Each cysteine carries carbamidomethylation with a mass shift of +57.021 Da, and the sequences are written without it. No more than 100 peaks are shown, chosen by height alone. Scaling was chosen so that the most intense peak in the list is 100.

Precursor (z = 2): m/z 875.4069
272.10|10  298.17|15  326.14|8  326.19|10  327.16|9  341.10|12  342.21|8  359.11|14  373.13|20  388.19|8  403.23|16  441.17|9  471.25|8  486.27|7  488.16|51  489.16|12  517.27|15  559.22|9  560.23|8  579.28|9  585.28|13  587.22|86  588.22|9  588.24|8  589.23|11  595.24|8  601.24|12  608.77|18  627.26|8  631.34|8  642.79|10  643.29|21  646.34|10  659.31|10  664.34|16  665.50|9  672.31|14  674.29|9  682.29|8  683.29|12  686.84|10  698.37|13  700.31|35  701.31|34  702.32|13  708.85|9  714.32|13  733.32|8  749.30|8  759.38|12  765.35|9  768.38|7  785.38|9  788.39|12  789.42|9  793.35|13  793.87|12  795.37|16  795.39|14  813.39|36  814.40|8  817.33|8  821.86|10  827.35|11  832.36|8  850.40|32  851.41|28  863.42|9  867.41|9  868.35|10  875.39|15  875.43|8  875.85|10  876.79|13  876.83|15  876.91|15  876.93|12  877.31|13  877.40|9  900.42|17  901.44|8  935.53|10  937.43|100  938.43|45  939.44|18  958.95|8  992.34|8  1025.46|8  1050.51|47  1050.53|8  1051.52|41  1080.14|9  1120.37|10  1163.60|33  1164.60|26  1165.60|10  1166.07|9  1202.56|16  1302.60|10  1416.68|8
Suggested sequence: DGGEEVLISGEFNDLR
Certainty: 0.99
Could also be: n/a
Formula: C74H116N20O29
Calculated monoisotopic mass: 1748.8217 Da
Precursor mass error: -12.8 ppm
Share of listed intensity explained: 41%
Bonds covered: 9 of 15
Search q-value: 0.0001
Fragment assignments: 341.10 is b4-H2O+, 359.11 is b4+, 403.23 is y3+, 488.16 is b5+, 489.16 is b5+ isotope, 517.27 is y4+, 587.22 is b6+, 646.34 is y5-H2O+, 664.34 is y5+, 672.31 is a7+, 682.29 is b7-H2O+, 700.31 is b7+, 795.39 is b8-H2O+, 813.39 is b8+, 814.40 is b8+ isotope, 850.40 is y7+, 900.42 is b9+, 937.43 is y8+, 938.43 is y8+ isotope, 939.44 is b10-H2O+, 1050.53 is y9+, 1163.60 is y10+, 1164.60 is y10+ isotope, 1165.60 is y10+ 2nd isotope

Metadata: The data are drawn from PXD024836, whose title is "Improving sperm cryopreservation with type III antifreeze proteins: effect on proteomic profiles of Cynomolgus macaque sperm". The sample: organism: Macaca fascicularis; material: sperm. Protease: trypsin. The instrument used was timsTOF Pro.